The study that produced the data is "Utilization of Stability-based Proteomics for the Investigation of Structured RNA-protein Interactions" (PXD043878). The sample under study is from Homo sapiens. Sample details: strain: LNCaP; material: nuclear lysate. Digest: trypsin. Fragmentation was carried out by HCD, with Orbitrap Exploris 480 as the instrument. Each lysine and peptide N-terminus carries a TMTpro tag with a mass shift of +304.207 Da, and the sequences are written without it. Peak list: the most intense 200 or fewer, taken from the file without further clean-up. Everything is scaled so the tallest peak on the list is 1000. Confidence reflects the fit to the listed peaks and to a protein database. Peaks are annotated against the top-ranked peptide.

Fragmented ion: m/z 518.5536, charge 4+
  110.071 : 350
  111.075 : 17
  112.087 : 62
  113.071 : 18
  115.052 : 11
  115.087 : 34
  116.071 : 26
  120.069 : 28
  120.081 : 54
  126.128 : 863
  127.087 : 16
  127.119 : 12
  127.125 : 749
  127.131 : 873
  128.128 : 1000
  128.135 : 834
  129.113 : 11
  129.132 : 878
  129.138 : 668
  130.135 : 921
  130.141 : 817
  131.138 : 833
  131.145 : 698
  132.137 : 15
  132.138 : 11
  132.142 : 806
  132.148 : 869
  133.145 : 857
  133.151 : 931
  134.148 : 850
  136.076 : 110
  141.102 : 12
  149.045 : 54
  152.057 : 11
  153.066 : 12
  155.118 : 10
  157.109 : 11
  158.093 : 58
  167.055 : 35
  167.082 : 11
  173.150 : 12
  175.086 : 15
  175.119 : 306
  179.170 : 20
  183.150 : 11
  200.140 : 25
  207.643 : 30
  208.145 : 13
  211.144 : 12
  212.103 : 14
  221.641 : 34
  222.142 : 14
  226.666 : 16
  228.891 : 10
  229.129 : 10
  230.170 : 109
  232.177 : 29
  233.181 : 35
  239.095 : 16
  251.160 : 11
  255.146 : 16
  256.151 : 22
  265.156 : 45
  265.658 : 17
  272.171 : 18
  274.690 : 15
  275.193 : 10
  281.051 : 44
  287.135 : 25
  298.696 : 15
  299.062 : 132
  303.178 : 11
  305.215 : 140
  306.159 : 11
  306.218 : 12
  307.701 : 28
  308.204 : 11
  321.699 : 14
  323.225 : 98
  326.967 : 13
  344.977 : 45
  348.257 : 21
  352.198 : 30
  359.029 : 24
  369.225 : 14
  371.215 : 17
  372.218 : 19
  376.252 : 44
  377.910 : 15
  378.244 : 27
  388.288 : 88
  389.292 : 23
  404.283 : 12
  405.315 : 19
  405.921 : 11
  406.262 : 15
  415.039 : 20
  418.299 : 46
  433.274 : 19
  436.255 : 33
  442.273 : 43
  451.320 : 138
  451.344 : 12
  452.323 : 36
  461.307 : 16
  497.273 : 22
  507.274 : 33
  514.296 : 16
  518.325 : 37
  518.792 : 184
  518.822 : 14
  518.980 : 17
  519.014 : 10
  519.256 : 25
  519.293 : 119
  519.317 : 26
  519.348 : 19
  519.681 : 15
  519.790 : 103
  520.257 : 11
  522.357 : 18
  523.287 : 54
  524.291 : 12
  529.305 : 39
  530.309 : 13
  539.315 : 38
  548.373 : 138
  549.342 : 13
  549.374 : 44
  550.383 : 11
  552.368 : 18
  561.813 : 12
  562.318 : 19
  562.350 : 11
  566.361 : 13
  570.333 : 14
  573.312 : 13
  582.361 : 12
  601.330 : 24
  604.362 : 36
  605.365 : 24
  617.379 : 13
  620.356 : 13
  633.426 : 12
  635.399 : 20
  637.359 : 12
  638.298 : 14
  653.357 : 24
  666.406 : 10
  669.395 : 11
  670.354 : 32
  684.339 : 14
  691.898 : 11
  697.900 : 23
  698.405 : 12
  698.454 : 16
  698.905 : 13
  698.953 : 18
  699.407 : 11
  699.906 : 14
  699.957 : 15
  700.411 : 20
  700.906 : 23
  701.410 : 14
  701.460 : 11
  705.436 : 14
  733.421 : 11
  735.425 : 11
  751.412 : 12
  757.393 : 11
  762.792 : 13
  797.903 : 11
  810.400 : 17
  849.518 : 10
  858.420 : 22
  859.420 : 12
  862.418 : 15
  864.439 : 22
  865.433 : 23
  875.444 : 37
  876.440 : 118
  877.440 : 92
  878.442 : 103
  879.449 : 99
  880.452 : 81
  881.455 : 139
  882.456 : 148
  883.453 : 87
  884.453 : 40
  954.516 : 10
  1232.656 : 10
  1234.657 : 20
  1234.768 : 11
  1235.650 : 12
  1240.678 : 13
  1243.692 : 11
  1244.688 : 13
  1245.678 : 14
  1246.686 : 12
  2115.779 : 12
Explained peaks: 451.320 = y1; 548.373 = y2; 274.690 = y2^2+; 442.273 = b1; 221.641 = b1^2+; 529.305 = b2; 265.156 = b2^2+; 321.699 = b3^2+; 566.361 = b5^2+; 377.910 = b5^3+; 256.151 = b2-18^2+; 514.296 = precursor-17^4+; 633.426 = int SIK; 751.412 = int KGM[Oxidation]N; 110.071 = imm(H); 305.215 = cleaved tag; 126.128 = reporter ion; 127.119 = reporter ion; 127.125 = reporter ion; 127.131 = reporter ion; 128.128 = reporter ion; 128.135 = reporter ion; 129.132 = reporter ion; 129.138 = reporter ion; 130.135 = reporter ion; 130.141 = reporter ion; 131.138 = reporter ion; 131.145 = reporter ion; 132.137 = reporter ion; 132.138 = reporter ion; 132.142 = reporter ion; 132.148 = reporter ion; 133.145 = reporter ion; 133.151 = reporter ion; 134.148 = reporter ion; 111.075 = imm(H) iso1; 222.142 = b1^2+ iso1; 265.658 = b2^2+ iso1; 275.193 = y2^2+ iso1; 306.218 = cleaved tag iso1; 452.323 = y1 iso1; 530.309 = b2 iso1; 549.374 = y2 iso1; 550.383 = y2 iso2
Proposed peptide: HSIKGM[Oxidation]NMPK - 0.55; HSIKGMNM[Oxidation]PK - 0.40
The fragments leave the site open.
Protein: tRNA (guanine(27)-N(2))-dimethyltransferase (TRMT1L, Q7Z2T5)
Taxon: Homo sapiens
Observed mass: 2070.185 Da